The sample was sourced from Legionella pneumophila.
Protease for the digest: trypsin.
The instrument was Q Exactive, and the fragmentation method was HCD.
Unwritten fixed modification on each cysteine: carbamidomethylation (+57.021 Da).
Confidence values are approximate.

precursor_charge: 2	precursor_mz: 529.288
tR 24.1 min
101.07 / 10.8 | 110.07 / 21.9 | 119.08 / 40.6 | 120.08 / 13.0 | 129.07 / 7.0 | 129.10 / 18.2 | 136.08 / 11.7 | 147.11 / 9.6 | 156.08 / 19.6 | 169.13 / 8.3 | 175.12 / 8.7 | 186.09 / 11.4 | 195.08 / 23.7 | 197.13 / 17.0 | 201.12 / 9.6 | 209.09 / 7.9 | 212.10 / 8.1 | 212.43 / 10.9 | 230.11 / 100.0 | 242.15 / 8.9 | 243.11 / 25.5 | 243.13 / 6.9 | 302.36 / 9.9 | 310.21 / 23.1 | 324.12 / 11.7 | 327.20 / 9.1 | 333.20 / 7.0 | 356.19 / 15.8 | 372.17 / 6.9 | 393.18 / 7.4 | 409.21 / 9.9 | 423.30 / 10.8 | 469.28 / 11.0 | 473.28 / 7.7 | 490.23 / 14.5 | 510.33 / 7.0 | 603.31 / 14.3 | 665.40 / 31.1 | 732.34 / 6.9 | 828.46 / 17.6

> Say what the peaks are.
156.08 is y1 +H, 243.11 is y2 +S, 356.19 is y3 +I, 469.28 is y4 +I, 665.40 is y6 +PV, 333.20 is y6 2+, 828.46 is y7 +Y, 230.11 is b2 +TQ, 393.18 is b3 +Y, 490.23 is b4 +P, 212.10 is b2-H2O, 169.13 is internal PV-CO, 197.13 is internal PV, 201.12 is internal IS, 310.21 is internal PVI, 423.30 is internal PVII, 473.28 is internal YPVI, 510.33 is internal PVIIS, 101.07 is Q immonium, 110.07 is H immonium, 136.08 is Y immonium

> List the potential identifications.
TQYPVIISH
Match probability: 99%

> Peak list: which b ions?
b2, b3 and b4.

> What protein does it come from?
Outer membrane beta-barrel protein (JBK99_05200, A0AAN5TAN8), residues 85 to 93; it is shared, with other genes numbering 5.

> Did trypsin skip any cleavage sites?
Zero.